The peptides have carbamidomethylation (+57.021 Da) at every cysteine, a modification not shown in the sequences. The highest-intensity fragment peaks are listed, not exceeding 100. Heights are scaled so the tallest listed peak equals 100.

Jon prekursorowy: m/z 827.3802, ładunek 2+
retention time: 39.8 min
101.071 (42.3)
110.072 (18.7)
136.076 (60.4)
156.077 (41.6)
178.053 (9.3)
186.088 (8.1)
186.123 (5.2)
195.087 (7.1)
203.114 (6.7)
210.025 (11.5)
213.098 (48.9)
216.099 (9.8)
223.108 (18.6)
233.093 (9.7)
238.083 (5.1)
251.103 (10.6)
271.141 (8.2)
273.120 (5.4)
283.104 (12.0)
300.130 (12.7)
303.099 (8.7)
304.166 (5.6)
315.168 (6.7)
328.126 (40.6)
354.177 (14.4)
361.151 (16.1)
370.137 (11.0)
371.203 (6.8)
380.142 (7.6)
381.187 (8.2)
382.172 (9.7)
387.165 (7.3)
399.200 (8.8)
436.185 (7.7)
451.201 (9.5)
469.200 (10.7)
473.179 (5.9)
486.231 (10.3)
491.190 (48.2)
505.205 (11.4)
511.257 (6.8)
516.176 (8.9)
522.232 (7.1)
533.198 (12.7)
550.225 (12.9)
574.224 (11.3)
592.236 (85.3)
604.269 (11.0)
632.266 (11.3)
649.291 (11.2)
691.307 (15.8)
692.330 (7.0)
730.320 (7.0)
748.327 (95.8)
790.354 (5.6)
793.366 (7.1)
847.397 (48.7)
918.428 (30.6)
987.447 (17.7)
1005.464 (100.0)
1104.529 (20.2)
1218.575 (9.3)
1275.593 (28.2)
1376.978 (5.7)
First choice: YSQGNVSAVGVTYDGH
Certainty: 0.99
Alternatives: none found
Mods: none
Molecular formula: C71H104N20O26
Backbone bonds with an ion: 14 of 15
Annotated peaks: 1005.46: y(10) | 748.33: y(7) | 592.24: y(5) | 136.08: immonium Y | 213.10: y(2) | 847.40: y(8) | 491.19: y(4) | 101.07: immonium Q | 156.08: y(1) | 328.13: y(3) | 918.43: y(9) | 1275.59: y(13) | 1104.53: y(11) | 110.07: immonium H | 223.11: a(2) | 987.45: y(10)-H2O | 361.15: b(3)-H2O | 691.31: y(6) | 550.23: b(5) | 300.13: internal QGN | 533.20: b(5)-NH3 | 574.22: y(5)-H2O | 632.27: b(6)-NH3 | 649.29: b(6) | 251.10: b(2) | 216.10: internal SQ | 233.09: b(2)-H2O | 1218.58: y(12) | 399.20: internal QGNV | 271.14: internal GNV | 186.09: internal QG | 436.19: b(4) | 380.14: internal TYD | 387.17: internal SQGN | 522.23: a(5) | 195.09: y(2)-H2O | 730.32: y(7)-H2O | 315.17: internal SAVG | 473.18: y(4)-H2O | 273.12: internal SQG

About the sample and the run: The peptides come from proteins digested with trypsin. Instrument: Q Exactive (fragmentation by HCD).